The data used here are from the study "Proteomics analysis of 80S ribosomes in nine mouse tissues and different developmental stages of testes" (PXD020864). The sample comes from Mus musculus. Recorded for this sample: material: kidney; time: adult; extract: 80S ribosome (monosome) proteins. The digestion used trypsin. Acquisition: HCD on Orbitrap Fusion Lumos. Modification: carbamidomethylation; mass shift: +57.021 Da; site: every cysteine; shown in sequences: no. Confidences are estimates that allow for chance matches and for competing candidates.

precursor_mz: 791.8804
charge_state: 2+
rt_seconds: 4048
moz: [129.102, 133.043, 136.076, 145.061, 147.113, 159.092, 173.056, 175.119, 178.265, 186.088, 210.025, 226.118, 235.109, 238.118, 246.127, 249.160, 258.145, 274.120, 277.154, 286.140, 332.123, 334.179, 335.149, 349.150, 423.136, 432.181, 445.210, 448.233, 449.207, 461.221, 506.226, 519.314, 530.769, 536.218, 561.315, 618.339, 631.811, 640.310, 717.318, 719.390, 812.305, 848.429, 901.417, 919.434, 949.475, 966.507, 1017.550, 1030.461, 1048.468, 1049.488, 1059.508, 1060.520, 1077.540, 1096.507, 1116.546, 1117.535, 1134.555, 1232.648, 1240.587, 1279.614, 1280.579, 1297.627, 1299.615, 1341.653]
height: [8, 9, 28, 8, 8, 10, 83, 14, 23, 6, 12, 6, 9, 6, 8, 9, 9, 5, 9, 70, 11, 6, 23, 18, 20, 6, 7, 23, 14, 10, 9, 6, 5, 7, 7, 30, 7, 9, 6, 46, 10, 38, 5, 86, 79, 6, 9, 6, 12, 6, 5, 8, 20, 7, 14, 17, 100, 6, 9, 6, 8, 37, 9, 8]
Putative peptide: (+43.01)-EIYGQTETGLICR [probable]
Modifications: carbamylation on the N-terminus; Formula: C66H107N19O24S; Error: +0.3 ppm; Species: Mus musculus; Precursor neutral mass: 1581.746 Da; Order not fixed by the main ion series: none
Fragment assignments:
- 133.043: Imm-C(cam)
- 136.076: Imm-Y
- 145.061: a1
- 173.056: b1
- 175.119: y1
- 186.088: internal GQ
- 246.127: internal IC-CO
- 249.160: internal IY-CO
- 258.145: a2
- 274.120: internal IC
- 277.154: internal IY
- 286.140: b2
- 334.179: internal IYG
- 335.149: y2
- 349.150: internal YGQ
- 448.233: y3
- 449.207: b3
- 506.226: b4
- 561.315: y4
- 618.339: y5
- 640.310: y11-H2O^2
- 717.318: b6-H2O
- 719.390: y6
- 848.429: y7
- 949.475: y8
- 1060.520: y9-NH3
- 1077.540: y9
- 1116.546: y10-H2O
- 1134.555: y10
- 1279.614: y11-H2O
- 1280.579: y11-NH3
- 1297.627: y11